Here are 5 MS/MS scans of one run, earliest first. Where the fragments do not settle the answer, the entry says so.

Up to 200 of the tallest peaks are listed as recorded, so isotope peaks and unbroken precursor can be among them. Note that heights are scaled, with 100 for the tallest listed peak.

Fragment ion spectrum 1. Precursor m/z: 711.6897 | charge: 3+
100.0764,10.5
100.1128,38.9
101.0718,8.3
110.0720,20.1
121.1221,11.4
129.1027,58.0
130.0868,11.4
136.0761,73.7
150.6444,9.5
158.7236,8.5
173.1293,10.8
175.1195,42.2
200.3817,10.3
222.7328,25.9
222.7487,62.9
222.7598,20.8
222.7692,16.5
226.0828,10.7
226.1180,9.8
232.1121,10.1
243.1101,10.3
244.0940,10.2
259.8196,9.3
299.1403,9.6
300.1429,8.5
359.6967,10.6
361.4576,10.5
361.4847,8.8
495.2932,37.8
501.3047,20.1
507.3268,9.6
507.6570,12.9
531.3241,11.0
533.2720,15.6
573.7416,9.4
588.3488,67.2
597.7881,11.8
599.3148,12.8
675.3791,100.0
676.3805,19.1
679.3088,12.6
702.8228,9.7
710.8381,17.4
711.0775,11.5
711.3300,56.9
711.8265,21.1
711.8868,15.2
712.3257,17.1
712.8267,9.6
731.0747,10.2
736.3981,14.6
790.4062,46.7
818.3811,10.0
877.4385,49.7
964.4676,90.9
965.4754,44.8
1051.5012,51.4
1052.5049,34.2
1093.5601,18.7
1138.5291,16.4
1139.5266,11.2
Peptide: VPAN(+0.98)ITRQNSSSSDSGGSIVR, weak, 55%; VPANITRQN(+0.98)SSSSDSGGSIVR, very weak, 15%; VPANITRQ(+0.98)NSSSSDSGGSIVR, very weak, 10%; VPANITR(+0.98)QNSSSSDSGGSIVR, very weak, 10%
Source protein: Epidermal growth factor receptor kinase substrate 8 (EPS8, Q12929); Protein positions: 650-670; Precursor neutral mass: 2132.047 Da
Fragment ions (best match): immonium Q (101.0718), y1 (175.1195), internal-QN (243.1101), y5 (531.3241), b10-NH3^2 (533.2720), y6 (588.3488), y7 (675.3791), y7 iso1 (676.3805), b7-NH3 (736.3981), y8 (790.4062), y9 (877.4385), y10 (964.4676), y10 iso1 (965.4754), y11 (1051.5012), y11 iso1 (1052.5049), y12 (1138.5291), y12 iso1 (1139.5266)

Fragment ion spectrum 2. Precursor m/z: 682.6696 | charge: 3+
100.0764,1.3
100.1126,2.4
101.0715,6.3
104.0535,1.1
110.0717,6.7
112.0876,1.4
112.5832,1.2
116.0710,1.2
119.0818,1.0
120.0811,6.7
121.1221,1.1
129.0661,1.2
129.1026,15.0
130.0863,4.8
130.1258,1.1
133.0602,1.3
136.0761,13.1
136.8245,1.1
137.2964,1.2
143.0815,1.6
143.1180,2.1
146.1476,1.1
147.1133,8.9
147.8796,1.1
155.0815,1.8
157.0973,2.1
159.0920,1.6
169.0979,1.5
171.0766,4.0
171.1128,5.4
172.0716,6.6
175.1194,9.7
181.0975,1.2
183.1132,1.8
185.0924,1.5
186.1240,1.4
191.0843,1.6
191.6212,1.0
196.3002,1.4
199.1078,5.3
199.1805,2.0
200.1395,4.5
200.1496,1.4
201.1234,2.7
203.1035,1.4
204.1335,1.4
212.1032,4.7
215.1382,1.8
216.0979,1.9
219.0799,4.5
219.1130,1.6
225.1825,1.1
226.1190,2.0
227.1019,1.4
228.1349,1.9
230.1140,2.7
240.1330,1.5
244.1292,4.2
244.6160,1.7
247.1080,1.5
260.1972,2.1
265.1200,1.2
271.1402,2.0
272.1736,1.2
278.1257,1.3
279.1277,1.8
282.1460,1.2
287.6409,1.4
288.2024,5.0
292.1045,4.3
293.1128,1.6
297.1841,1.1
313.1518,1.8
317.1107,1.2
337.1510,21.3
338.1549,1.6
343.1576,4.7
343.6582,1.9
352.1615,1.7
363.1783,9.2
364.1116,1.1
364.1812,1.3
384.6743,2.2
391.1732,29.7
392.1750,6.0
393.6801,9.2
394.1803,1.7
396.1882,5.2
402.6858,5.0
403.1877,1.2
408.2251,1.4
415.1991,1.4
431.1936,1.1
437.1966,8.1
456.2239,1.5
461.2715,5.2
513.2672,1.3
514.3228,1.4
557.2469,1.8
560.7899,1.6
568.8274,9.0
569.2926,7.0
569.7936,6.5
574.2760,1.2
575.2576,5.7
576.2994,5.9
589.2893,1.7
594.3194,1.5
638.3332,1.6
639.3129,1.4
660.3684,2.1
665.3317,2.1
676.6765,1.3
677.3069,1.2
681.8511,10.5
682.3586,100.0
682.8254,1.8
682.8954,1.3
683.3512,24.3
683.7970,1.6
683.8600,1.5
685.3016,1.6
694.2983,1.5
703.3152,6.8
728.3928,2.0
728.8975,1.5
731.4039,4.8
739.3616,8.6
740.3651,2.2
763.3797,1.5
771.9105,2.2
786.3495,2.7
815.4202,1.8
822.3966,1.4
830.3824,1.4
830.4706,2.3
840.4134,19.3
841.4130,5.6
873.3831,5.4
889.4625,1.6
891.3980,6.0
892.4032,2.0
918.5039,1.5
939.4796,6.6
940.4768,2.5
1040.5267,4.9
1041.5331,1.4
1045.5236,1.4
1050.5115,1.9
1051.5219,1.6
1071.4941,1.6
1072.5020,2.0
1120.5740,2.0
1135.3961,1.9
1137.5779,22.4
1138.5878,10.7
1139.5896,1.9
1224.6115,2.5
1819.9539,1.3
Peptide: HN(+0.98)GVPSQTSPTVTYDSNLK, strong, 90%
Mods: deamidation on N2; Precursor error: +8.2 ppm; Source protein: Maltase-glucoamylase (MGAM, O43451); Precursor neutral mass: 2044.987 Da; Residues the ladder does not order: H1-T8, S16-N17
Fragment ions: immonium Q (101.0715), immonium H (110.0717), y1-H2O (129.1026), y1-NH3 (130.0863), immonium Y (136.0761), y1 (147.1133), internal-GV (157.0973), internal-PT-CO (171.1128), internal-PT-H2O (181.0975), internal-TV-H2O (183.1132), internal-PS (185.0924), internal-PT (199.1078), internal-NL-CO (200.1395), internal-TV (201.1234), internal-QT-H2O (212.1032), internal-SQ (216.0979), internal-NL (228.1349), internal-QT (230.1140), b5-H2O^2 (244.6160), internal-TY-H2O (247.1080), y2 (260.1972), internal-TY (265.1200), b3-H2O (292.1045), internal-PSQ (313.1518), internal-DSN (317.1107), b7-H2O^2 (352.1615), b4-H2O (391.1732), b4-H2O iso1 (392.1750), b8-H2O^2 (402.6858), b8-H2O^2 iso1 (403.1877), y4 (461.2715), y10^2 (569.2926), y10^2 iso1 (569.7936), b6-H2O (575.2576), y5 (576.2994), b7-H2O (703.3152), y6 (739.3616), y6 iso1 (740.3651), y7-H2O (822.3966), y7 (840.4134), y7 iso1 (841.4130), b9-H2O (891.3980), b9-H2O iso1 (892.4032), y8 (939.4796), y8 iso1 (940.4768), y9 (1040.5267), y9 iso1 (1041.5331), y10 (1137.5779), y10 iso1 (1138.5878), y10 iso2 (1139.5896), y11 (1224.6115)

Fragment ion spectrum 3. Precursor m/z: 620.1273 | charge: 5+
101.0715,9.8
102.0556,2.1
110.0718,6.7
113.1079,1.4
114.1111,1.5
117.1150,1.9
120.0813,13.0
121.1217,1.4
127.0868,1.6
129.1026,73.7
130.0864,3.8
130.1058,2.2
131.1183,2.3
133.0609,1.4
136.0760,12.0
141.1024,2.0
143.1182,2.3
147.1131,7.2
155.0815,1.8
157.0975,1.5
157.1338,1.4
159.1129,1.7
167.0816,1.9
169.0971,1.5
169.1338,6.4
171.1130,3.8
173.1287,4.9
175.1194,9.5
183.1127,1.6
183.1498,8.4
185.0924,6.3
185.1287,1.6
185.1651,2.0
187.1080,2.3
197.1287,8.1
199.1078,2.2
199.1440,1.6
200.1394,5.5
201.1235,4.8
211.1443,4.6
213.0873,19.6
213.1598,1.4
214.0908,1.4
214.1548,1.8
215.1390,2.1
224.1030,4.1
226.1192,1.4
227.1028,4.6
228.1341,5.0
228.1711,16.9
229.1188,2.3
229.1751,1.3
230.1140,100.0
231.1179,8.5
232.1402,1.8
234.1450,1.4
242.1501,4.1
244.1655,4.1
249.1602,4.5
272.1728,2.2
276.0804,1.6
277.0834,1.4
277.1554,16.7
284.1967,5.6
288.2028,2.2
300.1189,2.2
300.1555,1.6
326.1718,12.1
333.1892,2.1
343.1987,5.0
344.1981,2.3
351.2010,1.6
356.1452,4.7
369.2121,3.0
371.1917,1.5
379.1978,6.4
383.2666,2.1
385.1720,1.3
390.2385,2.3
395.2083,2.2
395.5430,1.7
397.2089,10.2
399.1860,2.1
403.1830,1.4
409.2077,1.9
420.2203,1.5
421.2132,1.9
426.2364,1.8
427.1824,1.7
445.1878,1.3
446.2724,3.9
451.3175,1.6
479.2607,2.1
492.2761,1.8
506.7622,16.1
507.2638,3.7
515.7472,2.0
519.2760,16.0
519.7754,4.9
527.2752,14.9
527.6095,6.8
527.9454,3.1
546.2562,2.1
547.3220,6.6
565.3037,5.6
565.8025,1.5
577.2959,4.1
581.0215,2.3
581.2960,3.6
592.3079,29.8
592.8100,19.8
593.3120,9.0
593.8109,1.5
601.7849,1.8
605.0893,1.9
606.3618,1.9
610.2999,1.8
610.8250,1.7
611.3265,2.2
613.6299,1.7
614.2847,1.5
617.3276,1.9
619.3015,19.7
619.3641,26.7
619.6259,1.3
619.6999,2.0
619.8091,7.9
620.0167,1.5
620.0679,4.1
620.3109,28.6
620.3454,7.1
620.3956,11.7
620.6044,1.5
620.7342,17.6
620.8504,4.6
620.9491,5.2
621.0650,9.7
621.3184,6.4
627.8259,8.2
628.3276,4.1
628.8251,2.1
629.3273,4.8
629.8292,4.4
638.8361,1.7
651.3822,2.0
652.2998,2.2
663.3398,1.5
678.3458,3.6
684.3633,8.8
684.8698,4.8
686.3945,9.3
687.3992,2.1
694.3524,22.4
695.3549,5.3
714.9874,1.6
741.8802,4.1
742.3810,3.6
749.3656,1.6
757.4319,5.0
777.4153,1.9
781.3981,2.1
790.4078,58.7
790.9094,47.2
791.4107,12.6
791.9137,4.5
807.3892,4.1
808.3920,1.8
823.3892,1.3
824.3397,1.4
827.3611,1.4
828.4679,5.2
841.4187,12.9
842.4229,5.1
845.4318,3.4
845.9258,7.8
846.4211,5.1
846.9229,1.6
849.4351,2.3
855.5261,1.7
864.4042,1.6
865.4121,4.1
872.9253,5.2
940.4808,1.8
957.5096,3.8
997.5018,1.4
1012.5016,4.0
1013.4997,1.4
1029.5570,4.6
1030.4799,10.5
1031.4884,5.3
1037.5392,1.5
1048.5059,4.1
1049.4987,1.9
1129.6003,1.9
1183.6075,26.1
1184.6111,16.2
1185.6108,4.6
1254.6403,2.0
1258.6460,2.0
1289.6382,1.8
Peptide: VKPPPSPTTEGPSLQPDLAPEEAAGTQRPK selected as M+1, strong, 90%
Mods: none; Source protein: PALM2-AKAP2 fusion protein (PALM2AKAP2, Q9Y2D5); Protein positions: 1004-1033; Precursor neutral mass: 3095.600 Da (M+1 peak); Residues the ladder does not order: V1-K2, P3-S6, P7-Q15, P20-E21, G25-R28
Fragment ions: immonium Q (101.0715), immonium E (102.0556), y1-H2O (129.1026), y1-NH3 (130.0864), y1-H2O iso1 (130.1058), y1 (147.1131), b2-NH3 (211.1443), b2 (228.1711), b2 iso1 (229.1751), internal-AGT (230.1140), internal-AGT iso1 (231.1179), y2 (244.1655), internal-PTT (300.1555), internal-PDL (326.1718), internal-PEE (356.1452), internal-PPPS (379.1978), internal-TEGP (385.1720), y11^3 (395.2083), y11^3 iso1 (395.5430), internal-PDLA (397.2089), internal-PSLQ (426.2364), internal-APEE (427.1824), y9^2 (479.2607), y15^3 (527.2752), y15^3 iso1 (527.6095), y15^3 iso2 (527.9454), internal-PPPSPT (577.2959), internal-PPSPTT (581.2960), y11^2 (592.3079), y11^2 iso1 (592.8100), y11^2 iso2 (593.3120), y11^2 iso3 (593.8109), b6 (606.3618), y12^2 (627.8259), y12^2 iso1 (628.3276), y12^2 iso2 (628.8251), b13-H2O^2 (629.3273), b13-H2O^2 iso1 (629.8292), y13^2 (684.3633), y13^2 iso1 (684.8698), y6 (686.3945), y6 iso1 (687.3992), y14^2 (741.8802), y14^2 iso1 (742.3810), y7 (757.4319), y15-H2O^2 (781.3981), y15^2 (790.4078), y15^2 iso1 (790.9094), y15^2 iso2 (791.4107), y15^2 iso3 (791.9137), y8 (828.4679), y16-H2O^2 (845.4318), y16-NH3^2 (845.9258), y16-NH3^2 iso1 (846.4211), y16-NH3^2 iso2 (846.9229), y9-NH3 (940.4808), y9 (957.5096), y11 (1183.6075), y11 iso1 (1184.6111), y11 iso2 (1185.6108), y12 (1254.6403)

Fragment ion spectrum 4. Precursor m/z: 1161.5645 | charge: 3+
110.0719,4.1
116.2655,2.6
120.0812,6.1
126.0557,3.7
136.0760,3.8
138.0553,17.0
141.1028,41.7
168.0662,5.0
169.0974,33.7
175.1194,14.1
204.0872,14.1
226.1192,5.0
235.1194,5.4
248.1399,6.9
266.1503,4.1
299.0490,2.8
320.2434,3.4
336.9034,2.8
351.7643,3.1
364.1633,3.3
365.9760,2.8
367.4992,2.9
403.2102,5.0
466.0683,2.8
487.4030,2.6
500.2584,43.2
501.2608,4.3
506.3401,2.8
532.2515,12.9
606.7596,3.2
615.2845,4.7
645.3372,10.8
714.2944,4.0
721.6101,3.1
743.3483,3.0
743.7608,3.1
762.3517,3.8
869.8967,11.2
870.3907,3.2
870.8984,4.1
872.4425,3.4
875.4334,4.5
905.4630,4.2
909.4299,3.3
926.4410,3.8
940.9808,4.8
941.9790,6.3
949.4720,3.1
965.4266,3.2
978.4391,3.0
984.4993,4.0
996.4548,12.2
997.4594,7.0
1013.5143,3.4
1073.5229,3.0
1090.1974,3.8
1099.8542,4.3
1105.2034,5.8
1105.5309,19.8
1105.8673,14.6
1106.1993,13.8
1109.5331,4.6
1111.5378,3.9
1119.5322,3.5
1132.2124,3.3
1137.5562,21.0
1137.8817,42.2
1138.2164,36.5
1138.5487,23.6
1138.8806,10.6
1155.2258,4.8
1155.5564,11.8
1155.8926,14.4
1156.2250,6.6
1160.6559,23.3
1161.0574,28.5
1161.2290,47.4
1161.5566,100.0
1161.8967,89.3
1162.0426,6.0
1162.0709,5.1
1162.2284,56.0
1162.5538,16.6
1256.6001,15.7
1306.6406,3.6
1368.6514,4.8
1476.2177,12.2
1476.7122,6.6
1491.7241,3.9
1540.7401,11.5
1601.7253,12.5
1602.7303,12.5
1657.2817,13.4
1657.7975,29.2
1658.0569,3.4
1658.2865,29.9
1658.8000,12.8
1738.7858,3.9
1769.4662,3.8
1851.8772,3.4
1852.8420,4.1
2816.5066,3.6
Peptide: APPHELTEEEKQQILHSEEFLSFFDHSTR selected as M+1, strong, 90%
Mods: none; Source protein: Cytoplasmic dynein 1 intermediate chain 2 (DYNC1I2, Q13409); Protein positions: 203-231; Precursor neutral mass: 3481.672 Da (M+1 peak); Residues the ladder does not order: E9-I14, H26-T28
Fragment ions: immonium H (110.0719), immonium F (120.0812), a2 (141.1028), b2 (169.0974), y1 (175.1194), internal-PH (235.1194), b3-H2O (248.1399), b3 (266.1503), internal-PHE (364.1633), b4 (403.2102), y4 (500.2584), y4 iso1 (501.2608), b5 (532.2515), y5 (615.2845), b6 (645.3372), y6 (762.3517), y14^2 (869.8967), y14^2 iso1 (870.3907), y14^2 iso2 (870.8984), b15^2 (872.4425), b8 (875.4334), y7 (909.4299), y15^2 (926.4410), b16^2 (940.9808), y8-H2O (978.4391), b17^2 (984.4993), y8 (996.4548), y8 iso1 (997.4594), y27^3 (1105.2034), y27^3 iso1 (1105.5309), y27^3 iso2 (1105.8673), y27^3 iso3 (1106.1993), y9 (1109.5331), y28^3 (1137.5562), y28^3 iso1 (1137.8817), y28^3 iso2 (1138.2164), y28^3 iso3 (1138.5487), parent-H2O^3 (1155.2258), parent-NH3^3 (1155.5564), parent-NH3^3 iso1 (1155.8926), parent-NH3^3 iso2 (1156.2250), parent^3 (1161.2290), parent^3 iso1 (1161.5566), parent^3 iso2 (1161.8967), parent^3 iso3 (1162.2284), y10 (1256.6001), y22^2 (1368.6514), b25^2 (1491.7241), y13 (1601.7253), y13 iso1 (1602.7303), y27^2 (1657.2817), y27^2 iso1 (1657.7975), y27^2 iso2 (1658.2865), y27^2 iso3 (1658.8000), y14 (1738.7858), y15 (1851.8772)

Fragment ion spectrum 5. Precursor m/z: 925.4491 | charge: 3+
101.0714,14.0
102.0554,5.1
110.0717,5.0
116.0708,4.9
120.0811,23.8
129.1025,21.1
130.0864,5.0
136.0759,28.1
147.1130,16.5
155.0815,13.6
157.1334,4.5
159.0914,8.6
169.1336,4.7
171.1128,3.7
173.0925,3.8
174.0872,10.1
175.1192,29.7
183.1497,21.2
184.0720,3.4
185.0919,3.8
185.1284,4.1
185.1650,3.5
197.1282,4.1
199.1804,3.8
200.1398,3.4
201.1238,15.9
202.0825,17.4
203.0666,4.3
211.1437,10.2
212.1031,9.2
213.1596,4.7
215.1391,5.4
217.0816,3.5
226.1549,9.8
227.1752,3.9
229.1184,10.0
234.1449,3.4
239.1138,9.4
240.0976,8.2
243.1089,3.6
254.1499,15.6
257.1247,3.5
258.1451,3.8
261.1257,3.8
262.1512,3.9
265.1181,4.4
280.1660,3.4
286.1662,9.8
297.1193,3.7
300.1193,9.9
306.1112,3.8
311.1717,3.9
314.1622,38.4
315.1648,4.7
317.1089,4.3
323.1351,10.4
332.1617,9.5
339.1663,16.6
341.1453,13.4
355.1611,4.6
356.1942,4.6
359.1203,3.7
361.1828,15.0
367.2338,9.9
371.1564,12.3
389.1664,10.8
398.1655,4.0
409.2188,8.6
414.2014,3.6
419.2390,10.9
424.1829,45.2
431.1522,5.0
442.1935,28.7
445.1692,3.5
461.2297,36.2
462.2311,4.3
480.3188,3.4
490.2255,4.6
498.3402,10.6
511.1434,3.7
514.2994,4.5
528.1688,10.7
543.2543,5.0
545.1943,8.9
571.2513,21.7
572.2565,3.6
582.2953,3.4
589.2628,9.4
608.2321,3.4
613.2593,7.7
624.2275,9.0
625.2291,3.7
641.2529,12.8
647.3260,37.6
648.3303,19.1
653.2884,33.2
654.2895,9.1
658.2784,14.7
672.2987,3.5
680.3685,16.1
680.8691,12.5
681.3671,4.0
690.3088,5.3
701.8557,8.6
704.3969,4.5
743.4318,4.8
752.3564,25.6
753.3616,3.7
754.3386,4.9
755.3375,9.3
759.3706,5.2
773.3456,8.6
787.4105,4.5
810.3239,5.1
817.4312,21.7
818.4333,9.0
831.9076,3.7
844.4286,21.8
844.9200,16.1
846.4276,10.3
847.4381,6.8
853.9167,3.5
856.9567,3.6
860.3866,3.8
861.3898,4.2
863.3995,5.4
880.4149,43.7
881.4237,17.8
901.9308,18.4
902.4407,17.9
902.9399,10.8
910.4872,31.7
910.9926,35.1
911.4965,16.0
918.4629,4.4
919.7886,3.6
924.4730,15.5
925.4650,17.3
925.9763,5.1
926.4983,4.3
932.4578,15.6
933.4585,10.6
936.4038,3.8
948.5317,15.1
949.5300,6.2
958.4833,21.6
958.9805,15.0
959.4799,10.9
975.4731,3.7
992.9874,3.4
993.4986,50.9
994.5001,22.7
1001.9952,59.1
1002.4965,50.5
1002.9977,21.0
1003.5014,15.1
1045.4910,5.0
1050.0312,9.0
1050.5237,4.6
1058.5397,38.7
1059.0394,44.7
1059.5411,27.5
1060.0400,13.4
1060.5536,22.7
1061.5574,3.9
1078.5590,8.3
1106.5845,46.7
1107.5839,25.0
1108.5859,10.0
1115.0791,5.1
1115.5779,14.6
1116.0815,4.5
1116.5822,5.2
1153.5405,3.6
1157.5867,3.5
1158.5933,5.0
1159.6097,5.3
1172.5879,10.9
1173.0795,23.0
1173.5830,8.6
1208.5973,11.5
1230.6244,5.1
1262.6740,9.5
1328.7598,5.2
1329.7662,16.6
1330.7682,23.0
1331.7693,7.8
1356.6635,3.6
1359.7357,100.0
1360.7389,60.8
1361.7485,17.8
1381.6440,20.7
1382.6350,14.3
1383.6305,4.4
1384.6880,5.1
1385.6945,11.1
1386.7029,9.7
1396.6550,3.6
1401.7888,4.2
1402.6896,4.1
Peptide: NSDNNLLSLDGLDNEVKDGLPNNFR selected as M+1, strong, 90%
Mods: none; Source protein: Trafficking protein particle complex subunit 8 (TRAPPC8, Q9Y2L5); Protein positions: 272-296; Precursor neutral mass: 2773.325 Da (M+1 peak); Residues the ladder does not order: N1-S2, G11-L12, N14-K17, G19-L20, P21-F24
Fragment ions: immonium E (102.0554), immonium F (120.0811), a2 (174.0872), y1 (175.1192), b2-H2O (184.0720), b2 (202.0825), b3 (317.1089), internal-DNE (359.1203), y7^2 (409.2188), b4 (431.1522), b5-NH3 (528.1688), b5 (545.1943), b6-NH3 (641.2529), y5 (647.3260), y5 iso1 (648.3303), b6 (658.2784), y12^2 (701.8557), b7-NH3 (754.3386), b7-NH3 iso1 (755.3375), y13^2 (759.3706), y7 (817.4312), y7 iso1 (818.4333), y15^2 (844.4286), y16^2 (901.9308), y16^2 iso1 (902.4407), y16^2 iso2 (902.9399), y8 (932.4578), y8 iso1 (933.4585), y17^2 (958.4833), y17^2 iso1 (958.9805), y17^2 iso2 (959.4799), y18-H2O^2 (992.9874), y18^2 (1001.9952), y18^2 iso1 (1002.4965), y18^2 iso2 (1002.9977), y18^2 iso3 (1003.5014), y19-NH3^2 (1050.0312), y19-NH3^2 iso1 (1050.5237), y19^2 (1058.5397), y19^2 iso1 (1059.0394), y19^2 iso2 (1059.5411), y19^2 iso3 (1060.0400), y20^2 (1115.0791), y20^2 iso1 (1115.5779), y20^2 iso2 (1116.0815), y20^2 iso3 (1116.5822), y12-H2O (1384.6880), y12-H2O iso1 (1385.6945), y12-H2O iso2 (1386.7029)

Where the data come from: The sample is from Homo sapiens. The sample: material: kidney tissue; method: LC-MS/MS, Q Exactive HF. The digesting enzyme was trypsin. Fragmented using HCD.